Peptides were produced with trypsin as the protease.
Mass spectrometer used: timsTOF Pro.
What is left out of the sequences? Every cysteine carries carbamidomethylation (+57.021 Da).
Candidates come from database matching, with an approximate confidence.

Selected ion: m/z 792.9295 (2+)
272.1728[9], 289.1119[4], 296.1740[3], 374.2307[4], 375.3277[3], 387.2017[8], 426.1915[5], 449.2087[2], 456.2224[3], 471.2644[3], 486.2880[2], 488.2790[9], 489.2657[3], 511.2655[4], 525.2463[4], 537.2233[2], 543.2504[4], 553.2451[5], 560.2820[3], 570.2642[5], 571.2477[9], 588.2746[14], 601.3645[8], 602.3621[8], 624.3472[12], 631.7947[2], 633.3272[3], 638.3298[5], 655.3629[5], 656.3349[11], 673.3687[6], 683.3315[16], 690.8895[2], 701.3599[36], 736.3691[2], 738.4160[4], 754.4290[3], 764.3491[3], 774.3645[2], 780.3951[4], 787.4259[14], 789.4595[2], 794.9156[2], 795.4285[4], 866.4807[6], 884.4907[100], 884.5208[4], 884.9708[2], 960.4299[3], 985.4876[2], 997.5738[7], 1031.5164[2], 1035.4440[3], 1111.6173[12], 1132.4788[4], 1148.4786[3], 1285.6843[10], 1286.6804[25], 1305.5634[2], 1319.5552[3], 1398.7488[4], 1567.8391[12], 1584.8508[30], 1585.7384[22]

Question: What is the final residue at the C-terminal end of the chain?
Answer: That is lysine (K).

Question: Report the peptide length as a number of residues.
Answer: 14 amino acid residues.

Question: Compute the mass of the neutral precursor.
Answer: Applying (m/z − 1.00728) × 2 yields 1583.844 Da.

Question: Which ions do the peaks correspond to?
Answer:
884.4907  y8
701.3599  b6
1584.8508  precursor
588.2746  b5
1111.6173  y10
624.3472  int PWINI
1285.6843  y12
272.1728  a2
571.2477  b5-NH3
488.2790  y5
387.2017  b3
601.3645  y6
997.5738  y9
570.2642  b5-H2O
374.2307  y4
511.2655  int NIPW
780.3951  b7-H2O
1398.7488  y13
289.1119  int SSN
560.2820  a5
456.2224  b4-H2O
690.8895  y13-H2O^2

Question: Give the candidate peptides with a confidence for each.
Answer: {"WLSSNIPWINIGGK": 0.99}

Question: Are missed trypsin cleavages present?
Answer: It has none.

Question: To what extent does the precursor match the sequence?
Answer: Calc. m/z 792.9303, error -1.0 ppm.

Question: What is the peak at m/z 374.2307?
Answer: The peak at m/z 374.2307 comes from y4, that is, the last 4 residues (IGGK), charge 1+.